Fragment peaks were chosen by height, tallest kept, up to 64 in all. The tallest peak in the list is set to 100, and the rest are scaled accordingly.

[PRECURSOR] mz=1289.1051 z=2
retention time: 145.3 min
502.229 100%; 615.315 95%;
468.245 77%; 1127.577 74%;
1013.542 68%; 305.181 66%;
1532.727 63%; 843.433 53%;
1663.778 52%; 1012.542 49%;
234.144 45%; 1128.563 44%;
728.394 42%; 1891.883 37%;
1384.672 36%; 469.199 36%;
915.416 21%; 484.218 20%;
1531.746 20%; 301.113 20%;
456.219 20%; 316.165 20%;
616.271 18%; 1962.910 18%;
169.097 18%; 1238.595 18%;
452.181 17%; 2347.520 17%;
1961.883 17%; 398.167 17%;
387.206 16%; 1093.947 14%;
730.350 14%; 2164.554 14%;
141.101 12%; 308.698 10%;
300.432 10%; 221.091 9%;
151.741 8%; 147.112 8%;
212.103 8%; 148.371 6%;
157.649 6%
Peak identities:
m/z 141.101: PA-CO internal
m/z 147.112: y1
m/z 169.097: PA internal
m/z 212.103: NP internal
m/z 234.144: y2
m/z 301.113: b3
m/z 305.181: y3
m/z 316.165: PAF internal
m/z 398.167: b4
m/z 452.181: b5-NH3
m/z 468.245: y4
m/z 469.199: b5
m/z 502.229: PAFAD internal
m/z 615.315: y5
m/z 616.271: b6
m/z 728.394: y6
m/z 843.433: y7
m/z 915.416: b9
m/z 1013.542: y9
m/z 1127.577: y10
m/z 1238.595: y11-NH3
m/z 1384.672: y12
m/z 1531.746: y13
m/z 1962.910: b18
Shortlist: {"DANPAFADLMFEQNGLN(deam)LFYASK": "weak", "DANPAFADLMFEQN(deam)GLNLFYASK": "weak"}

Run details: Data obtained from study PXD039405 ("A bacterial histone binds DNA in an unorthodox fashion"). The enzyme used for digestion was trypsin. Spectra were acquired by HCD fragmentation.